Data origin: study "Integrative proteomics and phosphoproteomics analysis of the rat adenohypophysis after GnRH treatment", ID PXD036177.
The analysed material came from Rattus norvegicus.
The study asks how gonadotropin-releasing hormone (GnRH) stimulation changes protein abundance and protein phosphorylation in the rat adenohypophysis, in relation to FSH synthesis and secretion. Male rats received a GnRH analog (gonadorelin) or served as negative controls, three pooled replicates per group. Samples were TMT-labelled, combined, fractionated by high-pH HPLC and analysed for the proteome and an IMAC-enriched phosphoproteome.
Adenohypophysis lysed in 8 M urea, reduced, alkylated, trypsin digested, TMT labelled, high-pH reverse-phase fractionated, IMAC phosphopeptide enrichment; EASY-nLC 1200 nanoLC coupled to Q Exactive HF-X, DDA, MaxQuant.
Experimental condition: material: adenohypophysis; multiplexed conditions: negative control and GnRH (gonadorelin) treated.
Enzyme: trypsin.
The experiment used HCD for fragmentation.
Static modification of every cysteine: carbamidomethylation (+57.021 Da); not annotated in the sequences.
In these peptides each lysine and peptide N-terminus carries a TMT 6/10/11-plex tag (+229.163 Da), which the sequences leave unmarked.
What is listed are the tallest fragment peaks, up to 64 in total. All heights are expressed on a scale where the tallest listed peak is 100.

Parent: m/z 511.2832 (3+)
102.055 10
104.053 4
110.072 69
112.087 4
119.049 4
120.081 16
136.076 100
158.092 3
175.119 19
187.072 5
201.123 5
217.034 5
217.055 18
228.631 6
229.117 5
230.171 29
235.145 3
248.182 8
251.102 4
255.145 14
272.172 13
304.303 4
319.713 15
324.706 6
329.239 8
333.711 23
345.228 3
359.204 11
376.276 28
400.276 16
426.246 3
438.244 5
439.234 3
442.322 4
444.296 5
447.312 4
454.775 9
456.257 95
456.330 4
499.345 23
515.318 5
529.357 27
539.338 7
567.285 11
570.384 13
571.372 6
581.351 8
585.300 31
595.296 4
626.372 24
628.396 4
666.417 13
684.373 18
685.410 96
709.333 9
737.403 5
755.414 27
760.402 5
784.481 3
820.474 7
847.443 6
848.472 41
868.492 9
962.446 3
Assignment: VAVADYVEPSPR
Posterior probability: 0.99
Other possibilities: -
Molecular formula: C66[13C]4H111N16[15N]O21
Precursor mass error: +2.1 ppm
Intensity explained: 60%
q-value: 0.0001
Taxon: Rattus norvegicus
Precursor neutral mass: 1530.828 Da
Explained peaks: 175.119 [y1], 272.172 [y2], 359.204 [y3], 456.257 [y4], 228.631 [y4 2+], 585.300 [y5], 684.373 [y6], 329.239 [b1], 400.276 [b2], 499.345 [b3], 570.384 [b4], 685.410 [b5], 848.472 [b6], 158.092 [y1-NH3], 255.145 [y2-NH3], 438.244 [y4-H2O], 439.234 [y4-NH3], 567.285 [y5-H2O], 820.474 [a6], 187.072 [internal-AD], 201.123 [internal-VE-CO], 229.117 [internal-VE], 102.055 [imm(E)], 112.087 [imm(R-NH3)], 136.076 [imm(Y)], 230.171 [intact tag]
Probable co-eluting peptide: SYDNIMHVGLR [z=3] - 345.228 [y3], 444.296 [y4], 581.351 [y5], 595.296 [b3], 709.333 [b4]